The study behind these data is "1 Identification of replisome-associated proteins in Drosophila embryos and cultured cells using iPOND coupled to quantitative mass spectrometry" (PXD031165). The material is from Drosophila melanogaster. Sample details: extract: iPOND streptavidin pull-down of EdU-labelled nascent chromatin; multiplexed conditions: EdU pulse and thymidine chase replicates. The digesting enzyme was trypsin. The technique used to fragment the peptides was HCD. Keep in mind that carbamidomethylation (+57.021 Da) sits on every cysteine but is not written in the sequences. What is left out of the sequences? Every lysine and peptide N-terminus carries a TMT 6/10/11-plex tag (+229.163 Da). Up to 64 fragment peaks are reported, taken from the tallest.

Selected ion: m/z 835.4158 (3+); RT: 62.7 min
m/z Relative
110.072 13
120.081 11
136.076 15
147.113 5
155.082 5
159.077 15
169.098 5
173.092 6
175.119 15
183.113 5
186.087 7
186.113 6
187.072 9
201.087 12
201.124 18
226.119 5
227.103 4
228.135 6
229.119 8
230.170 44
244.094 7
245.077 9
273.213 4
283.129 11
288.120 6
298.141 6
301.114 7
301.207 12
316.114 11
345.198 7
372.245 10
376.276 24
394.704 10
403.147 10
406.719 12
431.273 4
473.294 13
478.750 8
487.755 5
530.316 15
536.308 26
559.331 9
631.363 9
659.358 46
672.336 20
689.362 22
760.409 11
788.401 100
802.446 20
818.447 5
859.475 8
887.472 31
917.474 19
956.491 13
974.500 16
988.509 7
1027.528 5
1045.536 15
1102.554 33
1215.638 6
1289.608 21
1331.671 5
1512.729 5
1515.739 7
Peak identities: 376.276 [y1 +K] | 536.308 [y2 +C] | 689.362 [y3 +H[Oxidation]] | 802.446 [y4 +L] | 917.474 [y5 +D] | 988.509 [y6 +A] | 1102.554 [y8 +GG] | 1215.638 [y9 +L] | 301.207 [b1 +A] | 372.245 [b2 +A] | 473.294 [b3 +T] | 530.316 [b4 +G] | 659.358 [b5 +E] | 788.401 [b6 +E] | 887.472 [b7 +V] | 974.500 [b8 +S] | 1045.536 [b9 +A] | 1289.608 [b11 +ED] | 672.336 [y3-NH3] | 1512.729 [y12-H2O] | 956.491 [b8-H2O] | 1027.528 [b9-H2O] | 273.213 [a1] | 631.363 [a5] | 760.409 [a6] | 859.475 [a7] | 155.082 [internal AT-H2O] | 159.077 [internal TG] | 173.092 [internal AT] | 186.087 [internal GGA] | 187.072 [internal GE] | 201.087 [internal AE] | 201.124 [internal EV-CO] | 228.135 [internal LGG] | 229.119 [internal EV] | 244.094 [internal GAD] | 245.077 [internal ED] | 288.120 [internal TGE] | 301.114 [internal GGAD] | 316.114 [internal GEE] | 403.147 [internal SAED] | 110.072 [immonium H] | 230.170 [whole tag]
Proposed sequence: AATGEEVSAEDLGGADLH[Oxidation]CK
Conf.: 0.90
Other contenders: none found
Chemical formula: C98[13C]8H172N26[15N]2O39S
Calculated mass: 2503.2266 Da
Precursor error: -0.4 ppm
Matched intensity: 81%
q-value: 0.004